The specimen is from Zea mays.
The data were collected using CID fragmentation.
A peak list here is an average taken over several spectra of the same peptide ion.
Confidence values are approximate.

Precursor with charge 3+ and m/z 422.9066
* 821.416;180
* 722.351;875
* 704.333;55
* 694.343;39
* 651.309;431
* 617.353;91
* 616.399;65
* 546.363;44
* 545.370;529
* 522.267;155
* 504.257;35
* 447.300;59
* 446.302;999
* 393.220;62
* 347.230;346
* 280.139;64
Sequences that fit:
1) AAHLEEAVVSLK [almost certain]
Modified residues: none; Matched intensity: 97%; Cleavages seen: 8 of 11; Order not fixed by the main ion series: A1-H3, L11-K12
Fragment matches:
b3: 280.139
y3: 347.230
b4: 393.220
y4: 446.302
y4 isotope: 447.300
b10(2+): 504.257
b5: 522.267
y5: 545.370
y6: 616.399
b6: 651.309
a7: 694.343
b7-18: 704.333
b7: 722.351
b8: 821.416